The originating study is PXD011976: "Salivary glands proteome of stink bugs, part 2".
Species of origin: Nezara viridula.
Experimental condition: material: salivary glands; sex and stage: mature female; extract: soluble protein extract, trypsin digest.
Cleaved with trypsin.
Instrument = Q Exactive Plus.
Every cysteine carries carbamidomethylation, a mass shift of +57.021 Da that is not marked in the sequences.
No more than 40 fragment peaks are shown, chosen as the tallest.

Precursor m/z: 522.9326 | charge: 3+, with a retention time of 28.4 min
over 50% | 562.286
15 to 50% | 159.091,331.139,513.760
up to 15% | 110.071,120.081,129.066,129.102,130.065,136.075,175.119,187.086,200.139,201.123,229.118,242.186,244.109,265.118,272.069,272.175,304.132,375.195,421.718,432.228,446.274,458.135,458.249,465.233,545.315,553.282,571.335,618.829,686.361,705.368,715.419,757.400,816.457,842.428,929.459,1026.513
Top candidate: SGWIPPSHCVGTLR
Probability: 99%
Elemental formula: C69H107N21O19S | Theoretical neutral mass: 1565.7773 Da | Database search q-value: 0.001 | From protein: Uncharacterized protein (NEZAVI_LOCUS11862, A0A9P0HJN3) | Protein positions: 11-24 | Organism: Nezara viridula | Cleavage: one end was not made by the enzyme
Peak assignments:
110.071 → immonium H
159.091 → immonium W
175.119 → y1
244.109 → GW internal
331.139 → b3
421.718 → y7^2
446.274 → y4
465.233 → y8^2
513.760 → y9^2
553.282 → y10-H2O^2
562.286 → y10^2
618.829 → y11^2
705.368 → y6
842.428 → y7
929.459 → y8
1026.513 → y9